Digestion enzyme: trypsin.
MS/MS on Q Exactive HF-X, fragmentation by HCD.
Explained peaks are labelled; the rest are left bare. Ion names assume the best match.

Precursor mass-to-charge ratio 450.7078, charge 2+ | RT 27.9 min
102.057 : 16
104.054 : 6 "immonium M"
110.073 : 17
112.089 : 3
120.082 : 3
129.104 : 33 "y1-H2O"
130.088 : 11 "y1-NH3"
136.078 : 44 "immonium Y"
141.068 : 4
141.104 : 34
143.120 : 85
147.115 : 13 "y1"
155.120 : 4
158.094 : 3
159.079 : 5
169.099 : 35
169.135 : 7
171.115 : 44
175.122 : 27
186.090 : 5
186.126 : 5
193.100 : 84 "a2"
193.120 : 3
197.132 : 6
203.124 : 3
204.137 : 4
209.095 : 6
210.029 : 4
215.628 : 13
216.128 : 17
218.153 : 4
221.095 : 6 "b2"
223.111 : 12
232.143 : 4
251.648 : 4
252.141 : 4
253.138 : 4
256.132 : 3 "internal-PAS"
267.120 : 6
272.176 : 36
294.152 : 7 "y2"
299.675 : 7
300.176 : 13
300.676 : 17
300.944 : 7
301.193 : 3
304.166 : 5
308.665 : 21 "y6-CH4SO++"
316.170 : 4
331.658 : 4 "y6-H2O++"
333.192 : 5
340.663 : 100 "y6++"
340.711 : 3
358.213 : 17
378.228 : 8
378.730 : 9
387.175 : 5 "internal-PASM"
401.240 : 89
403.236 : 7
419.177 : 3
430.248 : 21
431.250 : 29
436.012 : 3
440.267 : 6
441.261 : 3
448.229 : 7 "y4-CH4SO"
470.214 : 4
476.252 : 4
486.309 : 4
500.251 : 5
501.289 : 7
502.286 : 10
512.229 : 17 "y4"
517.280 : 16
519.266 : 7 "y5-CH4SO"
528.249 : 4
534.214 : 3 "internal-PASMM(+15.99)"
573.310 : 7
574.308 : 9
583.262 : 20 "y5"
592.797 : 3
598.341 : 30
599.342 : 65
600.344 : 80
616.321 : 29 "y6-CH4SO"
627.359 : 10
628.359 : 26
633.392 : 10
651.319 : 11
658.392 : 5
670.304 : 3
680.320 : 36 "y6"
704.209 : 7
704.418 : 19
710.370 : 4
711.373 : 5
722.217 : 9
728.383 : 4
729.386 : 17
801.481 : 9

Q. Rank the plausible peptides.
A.
* GYPASMM(+15.99)K: 0.95

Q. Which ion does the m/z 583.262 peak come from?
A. Assignment for m/z 583.262: y5, i.e. the last 5 residues (ASMMK), charge 1+.

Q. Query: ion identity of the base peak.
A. m/z 340.663 is labelled y6++, which refers to the last 6 residues (PASMMK), charge 2+.